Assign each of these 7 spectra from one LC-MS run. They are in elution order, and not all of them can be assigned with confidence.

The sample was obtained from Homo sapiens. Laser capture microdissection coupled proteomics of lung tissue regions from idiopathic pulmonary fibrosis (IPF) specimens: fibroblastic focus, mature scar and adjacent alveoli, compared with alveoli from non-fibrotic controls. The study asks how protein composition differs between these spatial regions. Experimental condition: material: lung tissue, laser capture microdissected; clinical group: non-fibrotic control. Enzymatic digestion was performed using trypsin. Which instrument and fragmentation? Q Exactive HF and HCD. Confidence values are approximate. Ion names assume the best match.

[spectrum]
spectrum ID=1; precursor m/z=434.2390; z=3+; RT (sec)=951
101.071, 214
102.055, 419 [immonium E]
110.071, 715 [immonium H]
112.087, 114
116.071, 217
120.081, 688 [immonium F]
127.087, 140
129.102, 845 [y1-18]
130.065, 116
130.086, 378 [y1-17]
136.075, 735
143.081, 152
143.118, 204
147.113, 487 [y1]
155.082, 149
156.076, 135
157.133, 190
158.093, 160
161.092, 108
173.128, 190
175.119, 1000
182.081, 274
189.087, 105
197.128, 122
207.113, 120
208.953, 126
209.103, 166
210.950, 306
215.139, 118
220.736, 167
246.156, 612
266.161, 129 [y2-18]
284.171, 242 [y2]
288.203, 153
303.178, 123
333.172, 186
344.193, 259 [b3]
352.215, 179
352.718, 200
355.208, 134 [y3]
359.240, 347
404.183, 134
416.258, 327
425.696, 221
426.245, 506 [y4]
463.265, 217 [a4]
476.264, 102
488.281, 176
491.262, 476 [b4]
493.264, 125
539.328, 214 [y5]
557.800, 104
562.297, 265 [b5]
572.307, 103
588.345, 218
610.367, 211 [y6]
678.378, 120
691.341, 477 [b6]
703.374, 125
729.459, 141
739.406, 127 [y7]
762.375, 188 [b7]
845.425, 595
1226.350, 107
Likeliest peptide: K(+14.02)SNFAEALAAHK [90%]

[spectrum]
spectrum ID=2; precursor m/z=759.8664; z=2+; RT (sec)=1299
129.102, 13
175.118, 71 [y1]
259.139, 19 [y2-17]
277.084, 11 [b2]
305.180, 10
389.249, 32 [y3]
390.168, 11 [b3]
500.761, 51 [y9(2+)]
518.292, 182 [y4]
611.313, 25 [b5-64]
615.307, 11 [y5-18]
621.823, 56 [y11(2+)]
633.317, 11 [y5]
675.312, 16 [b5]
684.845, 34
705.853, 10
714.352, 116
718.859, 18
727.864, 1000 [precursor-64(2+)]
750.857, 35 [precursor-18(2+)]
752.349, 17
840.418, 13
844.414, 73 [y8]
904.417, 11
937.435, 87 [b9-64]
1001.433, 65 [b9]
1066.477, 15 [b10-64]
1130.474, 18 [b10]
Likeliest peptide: M(+15.99)ELERPGGN(+0.98)EITR [99%]

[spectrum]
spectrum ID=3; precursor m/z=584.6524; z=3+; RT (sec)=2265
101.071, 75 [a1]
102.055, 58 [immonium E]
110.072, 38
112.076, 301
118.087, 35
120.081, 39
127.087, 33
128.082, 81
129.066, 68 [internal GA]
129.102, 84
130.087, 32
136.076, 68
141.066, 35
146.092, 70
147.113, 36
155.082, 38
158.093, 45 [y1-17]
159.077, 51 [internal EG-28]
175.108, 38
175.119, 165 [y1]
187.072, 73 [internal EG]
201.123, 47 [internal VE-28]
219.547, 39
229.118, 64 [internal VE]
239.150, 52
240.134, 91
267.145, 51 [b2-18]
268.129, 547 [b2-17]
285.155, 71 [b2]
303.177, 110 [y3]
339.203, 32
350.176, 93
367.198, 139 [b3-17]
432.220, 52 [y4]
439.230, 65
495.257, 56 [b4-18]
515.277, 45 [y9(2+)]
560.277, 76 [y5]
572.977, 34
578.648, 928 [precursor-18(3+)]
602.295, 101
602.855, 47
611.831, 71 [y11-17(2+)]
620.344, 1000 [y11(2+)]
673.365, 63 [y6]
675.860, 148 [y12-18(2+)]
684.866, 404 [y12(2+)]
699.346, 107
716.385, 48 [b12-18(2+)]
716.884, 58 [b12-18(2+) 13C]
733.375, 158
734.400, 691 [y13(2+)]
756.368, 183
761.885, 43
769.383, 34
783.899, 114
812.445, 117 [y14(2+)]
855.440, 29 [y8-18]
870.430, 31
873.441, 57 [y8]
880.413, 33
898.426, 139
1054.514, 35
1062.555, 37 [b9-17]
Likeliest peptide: QK(+27.99)VEPLRAELQEGAR [90%]

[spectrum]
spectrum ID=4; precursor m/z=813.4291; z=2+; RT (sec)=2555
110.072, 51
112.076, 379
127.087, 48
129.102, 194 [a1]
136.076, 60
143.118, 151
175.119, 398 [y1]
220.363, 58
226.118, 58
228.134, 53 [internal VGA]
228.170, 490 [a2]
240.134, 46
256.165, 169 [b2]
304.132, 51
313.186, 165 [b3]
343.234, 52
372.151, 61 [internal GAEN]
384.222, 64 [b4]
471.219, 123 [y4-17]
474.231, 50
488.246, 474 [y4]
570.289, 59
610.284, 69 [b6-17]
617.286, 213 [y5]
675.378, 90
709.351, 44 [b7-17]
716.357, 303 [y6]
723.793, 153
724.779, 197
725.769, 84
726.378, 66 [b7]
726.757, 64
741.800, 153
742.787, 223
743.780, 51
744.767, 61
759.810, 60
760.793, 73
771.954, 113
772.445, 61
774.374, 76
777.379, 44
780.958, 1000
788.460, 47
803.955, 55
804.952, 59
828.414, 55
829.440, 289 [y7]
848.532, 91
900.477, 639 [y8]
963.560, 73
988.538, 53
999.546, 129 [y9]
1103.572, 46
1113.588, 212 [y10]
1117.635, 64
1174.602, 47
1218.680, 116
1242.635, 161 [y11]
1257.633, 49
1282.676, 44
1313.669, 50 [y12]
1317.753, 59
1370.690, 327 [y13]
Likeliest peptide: K(+27.99)VGAENVAIVEPSER [85%]; none of these [15%]

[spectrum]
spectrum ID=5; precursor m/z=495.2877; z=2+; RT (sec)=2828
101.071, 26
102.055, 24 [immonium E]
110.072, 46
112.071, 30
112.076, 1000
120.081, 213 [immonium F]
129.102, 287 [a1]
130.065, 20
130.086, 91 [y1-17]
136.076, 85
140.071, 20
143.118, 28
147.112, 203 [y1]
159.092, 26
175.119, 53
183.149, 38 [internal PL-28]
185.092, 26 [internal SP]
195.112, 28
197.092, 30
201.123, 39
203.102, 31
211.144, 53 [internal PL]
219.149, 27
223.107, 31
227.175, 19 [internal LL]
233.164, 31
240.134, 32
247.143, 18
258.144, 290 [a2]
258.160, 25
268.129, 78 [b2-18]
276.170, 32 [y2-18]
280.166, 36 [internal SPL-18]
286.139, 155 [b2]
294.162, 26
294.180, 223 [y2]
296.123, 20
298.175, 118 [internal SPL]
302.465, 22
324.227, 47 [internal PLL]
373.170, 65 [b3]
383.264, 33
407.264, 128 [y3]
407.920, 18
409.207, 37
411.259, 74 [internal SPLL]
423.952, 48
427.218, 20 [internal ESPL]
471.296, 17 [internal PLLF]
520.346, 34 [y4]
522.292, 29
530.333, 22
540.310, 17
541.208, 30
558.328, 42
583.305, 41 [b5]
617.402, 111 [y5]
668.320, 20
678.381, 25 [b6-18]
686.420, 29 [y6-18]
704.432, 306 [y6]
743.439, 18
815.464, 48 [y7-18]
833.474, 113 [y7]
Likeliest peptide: K(+27.99)ESPLLFK [65%]; (+27.99)-KESPLLFK [25%]

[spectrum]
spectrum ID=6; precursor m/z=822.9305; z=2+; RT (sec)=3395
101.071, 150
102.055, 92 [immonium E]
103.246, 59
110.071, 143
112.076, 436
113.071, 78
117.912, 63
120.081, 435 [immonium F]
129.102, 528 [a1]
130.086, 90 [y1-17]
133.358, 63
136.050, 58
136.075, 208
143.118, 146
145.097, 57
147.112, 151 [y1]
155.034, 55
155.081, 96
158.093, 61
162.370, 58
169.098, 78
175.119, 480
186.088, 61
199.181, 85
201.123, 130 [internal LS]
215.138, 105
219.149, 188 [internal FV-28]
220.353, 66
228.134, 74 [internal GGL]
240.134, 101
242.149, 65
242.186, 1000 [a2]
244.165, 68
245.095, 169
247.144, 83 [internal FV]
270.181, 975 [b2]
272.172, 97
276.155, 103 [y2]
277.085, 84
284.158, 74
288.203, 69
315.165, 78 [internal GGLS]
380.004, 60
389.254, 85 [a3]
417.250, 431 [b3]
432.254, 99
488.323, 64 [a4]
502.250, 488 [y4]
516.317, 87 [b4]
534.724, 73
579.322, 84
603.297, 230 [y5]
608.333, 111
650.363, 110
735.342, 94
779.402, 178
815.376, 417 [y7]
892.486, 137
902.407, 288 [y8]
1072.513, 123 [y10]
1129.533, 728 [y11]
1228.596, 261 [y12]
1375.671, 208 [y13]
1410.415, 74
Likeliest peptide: K(+27.99)IFVGGLSPDTPEEK [90%]

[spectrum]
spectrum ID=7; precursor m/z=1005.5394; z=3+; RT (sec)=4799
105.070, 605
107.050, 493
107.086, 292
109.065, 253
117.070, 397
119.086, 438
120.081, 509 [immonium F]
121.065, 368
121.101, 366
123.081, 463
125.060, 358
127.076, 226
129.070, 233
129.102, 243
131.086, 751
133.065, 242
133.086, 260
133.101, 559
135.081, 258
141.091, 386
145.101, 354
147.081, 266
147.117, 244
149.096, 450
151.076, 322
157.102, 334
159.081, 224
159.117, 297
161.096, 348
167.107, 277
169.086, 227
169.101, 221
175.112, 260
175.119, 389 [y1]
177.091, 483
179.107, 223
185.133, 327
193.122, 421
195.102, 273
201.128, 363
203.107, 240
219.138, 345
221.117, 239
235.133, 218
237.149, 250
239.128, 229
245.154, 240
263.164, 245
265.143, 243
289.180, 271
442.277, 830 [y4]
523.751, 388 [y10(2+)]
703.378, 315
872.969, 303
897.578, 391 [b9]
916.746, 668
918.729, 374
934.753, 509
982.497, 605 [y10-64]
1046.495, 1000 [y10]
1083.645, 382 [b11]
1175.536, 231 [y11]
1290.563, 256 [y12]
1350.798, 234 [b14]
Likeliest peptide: KLSTGIALIGEPAVIFLDEPSTGM(+15.99)DPVAR with an M+1 precursor [75%]; KLSTGIALIGEPAVIFLDEP(+15.99)STGMDPVAR with an M+1 precursor [15%]